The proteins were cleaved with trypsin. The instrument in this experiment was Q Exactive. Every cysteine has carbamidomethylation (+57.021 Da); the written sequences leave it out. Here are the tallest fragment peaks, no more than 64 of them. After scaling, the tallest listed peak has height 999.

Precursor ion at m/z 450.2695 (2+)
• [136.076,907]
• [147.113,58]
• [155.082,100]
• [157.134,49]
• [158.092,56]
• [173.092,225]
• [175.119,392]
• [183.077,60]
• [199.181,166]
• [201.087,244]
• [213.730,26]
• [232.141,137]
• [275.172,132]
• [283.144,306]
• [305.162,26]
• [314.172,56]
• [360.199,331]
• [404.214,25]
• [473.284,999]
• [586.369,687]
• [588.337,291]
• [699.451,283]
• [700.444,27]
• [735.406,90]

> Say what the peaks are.
- y1-NH3, 158.09
- a2, 173.09
- y1, 175.12
- b2-H2O, 183.08
- b2, 201.09
- y2, 232.14
- b3, 314.17
- y3, 360.20
- y4, 473.28
- y5, 586.37
- y6, 699.45

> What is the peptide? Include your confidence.
EALLLQGR [0.99]

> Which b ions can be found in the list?
b2 and b3.